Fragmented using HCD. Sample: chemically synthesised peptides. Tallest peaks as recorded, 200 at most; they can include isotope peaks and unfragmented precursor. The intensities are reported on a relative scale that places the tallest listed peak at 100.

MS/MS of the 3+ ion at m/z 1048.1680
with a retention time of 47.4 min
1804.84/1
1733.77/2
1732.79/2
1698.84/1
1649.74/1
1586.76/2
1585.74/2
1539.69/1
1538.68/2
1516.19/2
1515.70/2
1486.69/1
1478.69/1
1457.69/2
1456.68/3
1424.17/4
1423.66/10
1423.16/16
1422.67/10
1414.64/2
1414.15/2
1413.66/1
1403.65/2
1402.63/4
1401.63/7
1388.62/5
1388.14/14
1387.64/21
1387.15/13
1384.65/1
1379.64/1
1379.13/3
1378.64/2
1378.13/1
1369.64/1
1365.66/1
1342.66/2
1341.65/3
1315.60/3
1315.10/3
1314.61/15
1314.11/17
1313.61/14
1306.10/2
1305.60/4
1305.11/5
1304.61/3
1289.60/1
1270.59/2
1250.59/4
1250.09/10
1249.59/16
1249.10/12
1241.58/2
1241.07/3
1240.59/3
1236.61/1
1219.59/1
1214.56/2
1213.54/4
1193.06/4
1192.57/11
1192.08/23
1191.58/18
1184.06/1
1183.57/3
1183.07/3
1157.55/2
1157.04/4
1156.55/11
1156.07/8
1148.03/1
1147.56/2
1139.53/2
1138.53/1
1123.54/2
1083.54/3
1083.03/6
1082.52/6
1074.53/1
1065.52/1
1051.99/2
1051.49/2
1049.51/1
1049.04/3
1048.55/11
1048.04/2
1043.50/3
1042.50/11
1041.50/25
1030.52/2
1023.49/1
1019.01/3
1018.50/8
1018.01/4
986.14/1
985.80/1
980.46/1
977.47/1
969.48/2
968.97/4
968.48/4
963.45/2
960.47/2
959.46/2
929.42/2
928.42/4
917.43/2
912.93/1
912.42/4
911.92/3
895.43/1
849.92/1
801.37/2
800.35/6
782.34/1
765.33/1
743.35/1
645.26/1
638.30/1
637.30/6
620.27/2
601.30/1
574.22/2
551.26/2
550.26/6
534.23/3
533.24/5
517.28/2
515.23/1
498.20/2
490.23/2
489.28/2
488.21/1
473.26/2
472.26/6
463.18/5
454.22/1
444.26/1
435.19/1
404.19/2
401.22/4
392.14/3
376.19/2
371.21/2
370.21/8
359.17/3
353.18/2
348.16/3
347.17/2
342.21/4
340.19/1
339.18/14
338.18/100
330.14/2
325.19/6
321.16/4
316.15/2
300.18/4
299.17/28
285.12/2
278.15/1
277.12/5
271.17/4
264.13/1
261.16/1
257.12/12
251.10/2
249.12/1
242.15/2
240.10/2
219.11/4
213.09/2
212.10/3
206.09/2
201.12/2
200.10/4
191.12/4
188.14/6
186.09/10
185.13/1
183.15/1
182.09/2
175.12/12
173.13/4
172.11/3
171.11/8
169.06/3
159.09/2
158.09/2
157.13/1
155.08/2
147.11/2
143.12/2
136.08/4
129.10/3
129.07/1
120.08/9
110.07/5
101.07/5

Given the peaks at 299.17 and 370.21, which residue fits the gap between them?
The spacing of 71.04 matches alanine (A), whose residue mass is 71.04.

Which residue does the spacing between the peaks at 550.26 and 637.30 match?
The step is 87.04; serine (S) has residue mass 87.03 and matches it.

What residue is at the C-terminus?
R = arginine.

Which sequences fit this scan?
#1 LGQAFEDAFEVLRQHSTGDLQYSPDYR: confident

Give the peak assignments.
  101.07 imm(Q)
  110.07 imm(H)
  120.08 imm(F)
  136.08 imm(Y)
  143.12 a2
  158.09 y1-NH3
  171.11 b2
  172.11 internal-QA-CO
  175.12 y1
  186.09 internal-GQ
  191.12 internal-AF-CO
  200.10 internal-QA
  213.09 internal-PD
  219.11 internal-AF
  242.15 internal-LQ
  249.12 internal-FE-CO
  251.10 internal-YS
  257.12 internal-GQA
  271.17 a3
  277.12 internal-FE
  299.17 b3
  300.18 b3 isotope
  321.16 y2-NH3
  330.14 internal-AFE-H2O
  338.18 y2
  339.18 y2 isotope
  340.19 y2 2nd isotope
  342.21 a4
  347.17 internal-QAF
  348.16 internal-AFE
  353.18 b4-NH3
  370.21 b4
  371.21 b4 isotope
  392.14 internal-FED
  404.19 internal-GQAF
  435.19 y3-H2O
  463.18 internal-AFED
  489.28 a5
  517.28 b5
  533.24 y4-NH3
  550.26 y4
  551.26 y4 isotope
  620.27 y5-NH3
  637.30 y5
  638.30 y5 isotope
  743.35 b7-H2O
  782.34 y6-H2O
  800.35 y6
  911.92 y15^2+
  912.42 y15^2+ isotope
  912.93 y15^2+ 2nd isotope
  928.42 y7
  929.42 y7 isotope
  959.46 y16-H2O^2+
  968.48 y16^2+
  1018.01 y17^2+
  1018.50 y17^2+ isotope
  1019.01 y17^2+ 2nd isotope
  1023.49 y8-H2O
  1041.50 y8
  1042.50 y8 isotope
  1043.50 y8 2nd isotope
  1051.49 b19^2+
  1051.99 b19^2+ isotope
  1082.52 y18^2+
  1083.03 y18^2+ isotope
  1083.54 y18^2+ 2nd isotope
  1138.53 y9-H2O
  1139.53 y9-H2O isotope
  1147.56 y19-NH3^2+
  1156.07 y19^2+
  1183.07 y20-NH3^2+
  1183.57 y20-NH3^2+ isotope
  1184.06 y20-NH3^2+ 2nd isotope
  1191.58 y20^2+
  1192.08 y20^2+ isotope
  1192.57 y20^2+ 2nd isotope
  1213.54 y10
  1240.59 y21-NH3^2+
  1249.10 y21^2+
  1249.59 y21^2+ isotope
  1250.09 y21^2+ 2nd isotope
  1250.59 y21^2+ 3rd isotope
  1304.61 y22-H2O^2+
  1305.11 y22-H2O^2+ isotope
  1313.61 y22^2+
  1314.11 y22^2+ isotope
  1314.61 y22^2+ 2nd isotope
  1315.10 y22^2+ 3rd isotope
  1378.13 y23-H2O^2+
  1378.64 y23-H2O^2+ isotope
  1387.15 y23^2+
  1387.64 y23^2+ isotope
  1388.14 y23^2+ 2nd isotope
  1401.63 y12
  1402.63 y12 isotope
  1413.66 y24-H2O^2+
  1414.15 y24-H2O^2+ isotope
  1414.64 y24-H2O^2+ 2nd isotope
  1422.67 y24^2+
  1423.16 y24^2+ isotope
  1423.66 y24^2+ 2nd isotope
  1424.17 y24^2+ 3rd isotope
  1486.69 y25^2+
  1538.68 y13
  1649.74 y14-NH3
  1804.84 y15-H2O